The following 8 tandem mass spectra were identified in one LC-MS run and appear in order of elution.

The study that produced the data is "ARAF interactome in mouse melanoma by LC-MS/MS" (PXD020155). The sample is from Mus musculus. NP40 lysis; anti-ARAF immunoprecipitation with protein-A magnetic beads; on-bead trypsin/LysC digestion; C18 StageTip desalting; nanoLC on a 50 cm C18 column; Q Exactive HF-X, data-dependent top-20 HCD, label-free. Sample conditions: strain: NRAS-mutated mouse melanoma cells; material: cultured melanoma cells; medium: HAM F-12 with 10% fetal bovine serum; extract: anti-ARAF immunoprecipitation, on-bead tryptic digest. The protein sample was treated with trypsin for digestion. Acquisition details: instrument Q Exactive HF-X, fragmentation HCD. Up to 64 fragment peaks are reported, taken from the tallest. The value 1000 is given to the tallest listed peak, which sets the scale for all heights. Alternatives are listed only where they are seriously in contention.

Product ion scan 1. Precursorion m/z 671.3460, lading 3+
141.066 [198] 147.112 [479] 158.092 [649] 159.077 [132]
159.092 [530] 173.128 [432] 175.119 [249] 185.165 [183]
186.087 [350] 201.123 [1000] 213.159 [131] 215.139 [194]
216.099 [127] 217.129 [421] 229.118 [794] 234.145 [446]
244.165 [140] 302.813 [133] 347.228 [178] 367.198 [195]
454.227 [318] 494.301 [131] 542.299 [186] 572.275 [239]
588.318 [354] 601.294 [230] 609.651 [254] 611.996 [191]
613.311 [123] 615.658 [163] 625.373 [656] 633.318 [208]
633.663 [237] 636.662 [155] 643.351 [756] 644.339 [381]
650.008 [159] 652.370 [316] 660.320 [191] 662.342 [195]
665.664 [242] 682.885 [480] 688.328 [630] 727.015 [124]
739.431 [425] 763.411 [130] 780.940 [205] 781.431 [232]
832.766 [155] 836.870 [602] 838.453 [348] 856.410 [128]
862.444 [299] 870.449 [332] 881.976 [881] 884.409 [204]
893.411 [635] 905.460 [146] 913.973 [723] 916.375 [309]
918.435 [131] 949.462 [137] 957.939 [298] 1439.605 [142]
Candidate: NASDM(ox)IDKLTLTFNRTR - 0.90
Theoretical neutral mass: 2011.0157 Da | Order not fixed by the main ion series: N1-A2, D4-M5, K8-T16
Fragment assignments:
m/z 881.976: y15-64(2+)
m/z 913.973: y15(2+)
m/z 625.373: y10(2+)
m/z 158.092: a2
m/z 682.885: y11(2+)
m/z 739.431: y12(2+)
m/z 186.087: b2
m/z 838.453: y14-64(2+)
m/z 870.449: y14(2+)
m/z 609.651: y15(3+)
m/z 175.119: y1
m/z 665.664: precursor-17(3+)
m/z 601.294: b11-17(2+)
m/z 650.008: precursor-64(3+)
m/z 905.460: y15-17(2+)

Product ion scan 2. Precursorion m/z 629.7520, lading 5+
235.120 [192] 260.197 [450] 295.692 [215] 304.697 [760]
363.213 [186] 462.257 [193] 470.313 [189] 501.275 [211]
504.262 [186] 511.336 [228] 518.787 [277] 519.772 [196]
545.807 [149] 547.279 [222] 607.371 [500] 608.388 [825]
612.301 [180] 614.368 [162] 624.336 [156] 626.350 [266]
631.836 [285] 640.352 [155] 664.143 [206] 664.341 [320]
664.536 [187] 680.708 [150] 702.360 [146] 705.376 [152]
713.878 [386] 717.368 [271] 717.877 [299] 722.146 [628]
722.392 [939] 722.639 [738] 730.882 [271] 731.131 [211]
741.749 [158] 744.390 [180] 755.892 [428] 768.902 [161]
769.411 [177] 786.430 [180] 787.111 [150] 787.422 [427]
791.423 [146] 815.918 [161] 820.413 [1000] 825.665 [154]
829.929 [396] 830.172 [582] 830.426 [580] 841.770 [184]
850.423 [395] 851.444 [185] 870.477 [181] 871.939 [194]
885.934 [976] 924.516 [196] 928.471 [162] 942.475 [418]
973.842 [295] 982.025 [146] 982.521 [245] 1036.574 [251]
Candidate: RTAATIATHDLQAVRGPLLYAARPPEDLK - 0.90
Theoretical neutral mass: 3143.7204 Da | Order not fixed by the main ion series: R1-T5, A7-T8, L11-Q12, A13-P25, E26-D27, L28-K29
Fragment assignments:
m/z 260.197: y2
m/z 631.836: b12-17(2+)
m/z 626.350: precursor-17(5+)
m/z 501.275: b5
m/z 519.772: b10(2+)
m/z 924.516: y17-18(2+)
m/z 462.257: b9(2+)
m/z 504.262: y4
m/z 769.411: b8-17
m/z 614.368: b6
m/z 640.352: b12(2+)
m/z 787.111: y21(3+)

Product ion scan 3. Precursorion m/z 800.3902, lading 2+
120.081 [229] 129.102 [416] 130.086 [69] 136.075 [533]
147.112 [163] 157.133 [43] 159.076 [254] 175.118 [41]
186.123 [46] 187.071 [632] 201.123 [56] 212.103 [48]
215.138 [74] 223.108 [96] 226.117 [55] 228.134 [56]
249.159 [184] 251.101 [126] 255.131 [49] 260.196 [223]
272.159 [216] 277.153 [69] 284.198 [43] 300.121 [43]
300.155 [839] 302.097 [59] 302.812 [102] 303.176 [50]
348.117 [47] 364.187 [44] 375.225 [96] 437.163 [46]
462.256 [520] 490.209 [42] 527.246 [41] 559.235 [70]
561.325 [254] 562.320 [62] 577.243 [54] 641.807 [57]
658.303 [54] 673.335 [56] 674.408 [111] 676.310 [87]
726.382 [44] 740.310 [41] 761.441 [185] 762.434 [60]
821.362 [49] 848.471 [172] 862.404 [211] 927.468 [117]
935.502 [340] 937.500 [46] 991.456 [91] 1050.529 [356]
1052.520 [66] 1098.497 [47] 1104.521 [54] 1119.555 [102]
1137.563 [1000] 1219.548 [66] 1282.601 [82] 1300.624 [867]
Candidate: DAIYSDSSSLVSDLK - 0.99
Theoretical neutral mass: 1598.7675 Da | Order not fixed by the main ion series: D1-A2
Fragment assignments:
m/z 1137.563: y11
m/z 1300.624: y12
m/z 300.155: b3
m/z 187.071: b2
m/z 136.075: Y immonium
m/z 462.256: y4
m/z 129.102: y1-18
m/z 1050.529: y10
m/z 935.502: y9
m/z 159.076: a2
m/z 561.325: y5
m/z 260.196: y2
m/z 272.159: a3
m/z 761.441: y7
m/z 249.159: IY-28 internal
m/z 848.471: y8
m/z 147.112: y1
m/z 251.101: YS internal
m/z 674.408: y6
m/z 1119.555: y11-18
m/z 375.225: y3
m/z 223.108: YS-28 internal
m/z 130.086: y1-17
m/z 277.153: IY internal
m/z 641.807: y12-18(2+)
m/z 201.123: SL internal
m/z 364.187: IYS internal

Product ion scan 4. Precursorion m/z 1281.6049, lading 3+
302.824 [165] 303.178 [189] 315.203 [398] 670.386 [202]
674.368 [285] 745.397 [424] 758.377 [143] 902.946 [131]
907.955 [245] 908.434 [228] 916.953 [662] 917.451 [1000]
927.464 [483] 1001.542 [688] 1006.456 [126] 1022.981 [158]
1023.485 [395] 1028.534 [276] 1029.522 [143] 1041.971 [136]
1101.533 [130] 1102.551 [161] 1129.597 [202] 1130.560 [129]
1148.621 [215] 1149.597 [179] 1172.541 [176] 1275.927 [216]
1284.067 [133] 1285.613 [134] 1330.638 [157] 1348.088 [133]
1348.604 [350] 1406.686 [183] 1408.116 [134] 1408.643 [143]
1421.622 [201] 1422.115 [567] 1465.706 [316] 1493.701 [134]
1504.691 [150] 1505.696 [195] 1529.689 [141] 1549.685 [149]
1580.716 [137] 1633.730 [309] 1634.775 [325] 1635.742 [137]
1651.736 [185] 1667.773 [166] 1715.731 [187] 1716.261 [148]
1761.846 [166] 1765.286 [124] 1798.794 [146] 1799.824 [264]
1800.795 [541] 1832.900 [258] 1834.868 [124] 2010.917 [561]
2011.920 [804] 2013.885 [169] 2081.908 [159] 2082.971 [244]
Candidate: GFVVRDAPWTSNSSEKAPDMSSSEEFPSFGAQVAPK - 0.90
Theoretical neutral mass: 3841.7894 Da | Order not fixed by the main ion series: G1-D6, P8-W9, S11-N12, P18-D19, P27-F29, G30-V33, A34-K36
Fragment assignments:
m/z 917.451: b17(2+)+i
m/z 2011.920: y19+i
m/z 1001.542: y10
m/z 916.953: b17(2+)
m/z 1422.115: b26(2+)+i
m/z 2010.917: y19
m/z 745.397: b7
m/z 315.203: y3
m/z 1348.604: y26-18(2+)
m/z 1633.730: b15
m/z 674.368: b6
m/z 1028.534: b9
m/z 1832.900: b17
m/z 907.955: b17-18(2+)
m/z 908.434: b17-17(2+)
m/z 1275.927: precursor-17(3+)
m/z 1148.621: y11
m/z 1129.597: b10
m/z 670.386: y7
m/z 1421.622: b26(2+)
m/z 1505.696: b14+i
m/z 1406.686: y13
m/z 1667.773: y16
m/z 1761.846: b16
m/z 2081.908: y20
m/z 1022.981: b19(2+)
m/z 1330.638: b12
m/z 1504.691: b14
m/z 1549.685: y29(2+)
m/z 1798.794: y17
m/z 1408.116: y27(2+)
m/z 1493.701: y14
m/z 1348.088: b25(2+)

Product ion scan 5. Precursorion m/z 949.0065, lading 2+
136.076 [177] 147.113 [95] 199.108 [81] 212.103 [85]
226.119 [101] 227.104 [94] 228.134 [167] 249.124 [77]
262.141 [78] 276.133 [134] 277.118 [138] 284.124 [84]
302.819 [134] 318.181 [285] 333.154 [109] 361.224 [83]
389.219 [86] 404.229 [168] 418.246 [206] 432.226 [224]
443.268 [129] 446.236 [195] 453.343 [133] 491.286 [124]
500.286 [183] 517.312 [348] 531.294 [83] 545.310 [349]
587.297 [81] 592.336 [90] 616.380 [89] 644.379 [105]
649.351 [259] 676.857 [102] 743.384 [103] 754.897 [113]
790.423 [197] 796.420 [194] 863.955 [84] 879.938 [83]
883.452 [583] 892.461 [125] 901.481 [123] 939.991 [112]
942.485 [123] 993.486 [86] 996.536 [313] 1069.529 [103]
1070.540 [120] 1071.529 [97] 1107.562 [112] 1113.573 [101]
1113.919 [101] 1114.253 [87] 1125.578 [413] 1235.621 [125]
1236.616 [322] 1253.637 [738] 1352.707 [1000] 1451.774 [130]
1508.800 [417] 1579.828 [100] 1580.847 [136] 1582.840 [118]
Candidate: LGFAGVVQEISFGTTKDK - 0.99
Theoretical neutral mass: 1895.9993 Da | Order not fixed by the main ion series: T15-K16
Fragment assignments:
m/z 1352.707: y12
m/z 1253.637: y11
m/z 883.452: y8
m/z 1508.800: y14
m/z 1125.578: y10
m/z 545.310: b6
m/z 517.312: a6
m/z 1236.616: y11-17
m/z 996.536: y9
m/z 318.181: b3
m/z 649.351: y6
m/z 418.246: a5
m/z 790.423: y15(2+)
m/z 446.236: b5
m/z 796.420: y7
m/z 228.134: VQ internal
m/z 276.133: GFA internal
m/z 1451.774: y13
m/z 892.461: y17(2+)
m/z 1235.621: y11-18
m/z 491.286: y4
m/z 901.481: b9
m/z 754.897: y14(2+)
m/z 939.991: precursor-18(2+)
m/z 1107.562: y10-18
m/z 333.154: GFAG internal
m/z 644.379: b7
m/z 676.857: y12(2+)
m/z 1579.828: y15
m/z 147.113: y1
m/z 592.336: y5
m/z 616.380: a7
m/z 389.219: b4
m/z 863.955: y16(2+)
m/z 361.224: a4
m/z 262.141: y2

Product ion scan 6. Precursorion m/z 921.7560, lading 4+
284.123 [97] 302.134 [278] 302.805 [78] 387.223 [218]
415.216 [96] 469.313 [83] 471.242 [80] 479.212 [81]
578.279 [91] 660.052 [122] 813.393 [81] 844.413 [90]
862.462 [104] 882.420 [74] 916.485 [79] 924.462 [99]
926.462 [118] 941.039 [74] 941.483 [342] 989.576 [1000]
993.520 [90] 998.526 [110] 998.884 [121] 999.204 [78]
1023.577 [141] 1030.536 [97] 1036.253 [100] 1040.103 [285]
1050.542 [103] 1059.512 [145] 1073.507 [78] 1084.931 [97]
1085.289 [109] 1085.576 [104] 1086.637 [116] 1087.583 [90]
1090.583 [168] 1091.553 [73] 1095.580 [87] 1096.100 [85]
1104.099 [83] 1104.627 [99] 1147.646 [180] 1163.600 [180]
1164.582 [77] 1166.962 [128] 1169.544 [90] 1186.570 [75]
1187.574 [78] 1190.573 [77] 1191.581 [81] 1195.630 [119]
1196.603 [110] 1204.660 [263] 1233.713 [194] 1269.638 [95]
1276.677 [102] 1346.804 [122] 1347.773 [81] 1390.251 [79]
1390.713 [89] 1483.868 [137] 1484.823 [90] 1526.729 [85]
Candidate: VSDIYLSKEQINSQTPGNLLHLFFTNVRPPKK - 0.90
Theoretical neutral mass: 3682.9835 Da | Order not fixed by the main ion series: S2-D3, L6-Q10, S13-Q14, G17-L20, F24-R28, P29-K32
Fragment assignments:
m/z 989.576: y17(2+)
m/z 1040.103: y18(2+)
m/z 302.134: b3
m/z 1204.660: y21(2+)
m/z 387.223: a4
m/z 1233.713: y10
m/z 1163.600: b10
m/z 1147.646: y20(2+)
m/z 1090.583: y28(3+)
m/z 1483.868: y12
m/z 660.052: y17(3+)
m/z 1346.804: y11
m/z 1195.630: y31(3+)
m/z 1086.637: y9
m/z 1276.677: b11
m/z 1036.253: y27(3+)
m/z 284.123: b3-18
m/z 415.216: b4
m/z 578.279: b5
m/z 1390.713: b12
m/z 469.313: y4
m/z 479.212: SDIY internal
m/z 941.039: y16(2+)

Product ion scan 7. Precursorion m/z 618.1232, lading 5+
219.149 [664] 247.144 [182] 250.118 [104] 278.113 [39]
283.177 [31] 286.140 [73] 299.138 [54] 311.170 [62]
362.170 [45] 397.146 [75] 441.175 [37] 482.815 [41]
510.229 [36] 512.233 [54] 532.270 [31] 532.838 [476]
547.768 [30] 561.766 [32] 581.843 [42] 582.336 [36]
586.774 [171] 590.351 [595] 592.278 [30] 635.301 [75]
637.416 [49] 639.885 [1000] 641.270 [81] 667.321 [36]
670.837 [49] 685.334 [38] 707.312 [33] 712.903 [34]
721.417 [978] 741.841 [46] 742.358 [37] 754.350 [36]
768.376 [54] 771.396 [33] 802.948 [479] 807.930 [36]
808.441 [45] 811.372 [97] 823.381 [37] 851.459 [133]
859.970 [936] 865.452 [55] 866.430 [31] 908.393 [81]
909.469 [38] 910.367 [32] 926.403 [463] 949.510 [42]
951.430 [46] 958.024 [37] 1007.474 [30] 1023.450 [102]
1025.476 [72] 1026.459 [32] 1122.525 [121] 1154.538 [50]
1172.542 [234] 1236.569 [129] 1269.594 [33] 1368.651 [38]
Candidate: FVDGLMIHSGDPVNYYVDTAVRHVLLR - 0.90
Theoretical neutral mass: 3085.5808 Da | Order not fixed by the main ion series: F1-V2, G4-D11, T19-R22, H23-R27
Fragment assignments:
m/z 639.885: y11(2+)
m/z 721.417: y12(2+)
m/z 859.970: y14(2+)
m/z 219.149: a2
m/z 590.351: y10(2+)
m/z 802.948: y13(2+)
m/z 532.838: y9(2+)
m/z 1172.542: b11
m/z 247.144: b2
m/z 586.774: b11(2+)
m/z 851.459: y14-17(2+)
m/z 250.118: NY-28 internal
m/z 397.146: HSGD internal
m/z 635.301: b12(2+)
m/z 286.140: DGL internal
m/z 311.170: PVN internal
m/z 1154.538: b11-18
m/z 637.416: y5
m/z 362.170: b3
m/z 581.843: y10-17(2+)
m/z 949.510: y16-17(2+)
m/z 278.113: NY internal
m/z 1368.651: b13
m/z 441.175: NYY internal
m/z 823.381: b15(2+)
m/z 958.024: y16(2+)
m/z 712.903: y12-17(2+)
m/z 1269.594: b12

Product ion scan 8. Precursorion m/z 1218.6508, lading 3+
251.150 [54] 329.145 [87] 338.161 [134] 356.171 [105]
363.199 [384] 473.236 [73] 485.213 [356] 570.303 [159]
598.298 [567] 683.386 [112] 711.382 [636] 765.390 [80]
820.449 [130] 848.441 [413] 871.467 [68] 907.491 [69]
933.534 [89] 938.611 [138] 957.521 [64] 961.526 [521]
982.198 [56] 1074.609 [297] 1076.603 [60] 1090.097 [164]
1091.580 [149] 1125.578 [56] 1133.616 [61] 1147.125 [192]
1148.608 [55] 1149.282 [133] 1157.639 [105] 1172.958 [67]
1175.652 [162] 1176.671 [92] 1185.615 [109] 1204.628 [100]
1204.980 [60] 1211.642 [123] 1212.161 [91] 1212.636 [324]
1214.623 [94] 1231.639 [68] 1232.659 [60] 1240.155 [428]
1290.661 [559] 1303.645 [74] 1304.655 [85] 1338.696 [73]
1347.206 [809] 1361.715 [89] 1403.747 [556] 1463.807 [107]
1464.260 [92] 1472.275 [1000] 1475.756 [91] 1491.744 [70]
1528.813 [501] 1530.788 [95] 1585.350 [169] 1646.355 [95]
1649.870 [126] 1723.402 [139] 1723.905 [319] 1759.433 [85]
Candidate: HAFEIIHLLTGENPLQVLVNAIINSGPREDSTR - 0.99
Theoretical neutral mass: 3652.9325 Da | Order not fixed by the main ion series: P14-Q16, L18-V19, N20-I22, I23-D30, S31-R33
Fragment assignments:
m/z 1472.275: y27(2+)
m/z 1347.206: y25(2+)
m/z 711.382: b6
m/z 598.298: b5
m/z 1290.661: y24(2+)
m/z 1403.747: y26(2+)
m/z 961.526: b8
m/z 1528.813: y28(2+)
m/z 1240.155: y23(2+)
m/z 848.441: b7
m/z 363.199: y3
m/z 485.213: b4
m/z 1212.636: precursor-18(3+)
m/z 1723.905: y16-18
m/z 1074.609: b9
m/z 1147.125: y21(2+)
m/z 1585.350: y29(2+)
m/z 1090.097: y20(2+)
m/z 1175.652: b10
m/z 570.303: a5
m/z 1723.402: y31(2+)
m/z 338.161: b3-18
m/z 1149.282: y31(3+)
m/z 820.449: a7
m/z 1649.870: y30(2+)
m/z 1211.642: y22(2+)
m/z 683.386: a6
m/z 356.171: b3
m/z 1157.639: b10-18
m/z 1646.355: b30(2+)
m/z 1212.161: b22(2+)
m/z 1475.756: b13
m/z 1361.715: b12
m/z 933.534: a8
m/z 765.390: y14(2+)
m/z 1338.696: y25-17(2+)
m/z 907.491: b16(2+)
m/z 1231.639: y23-17(2+)
m/z 871.467: y16(2+)
m/z 1172.958: y32(3+)
m/z 1232.659: b11
m/z 251.150: IH internal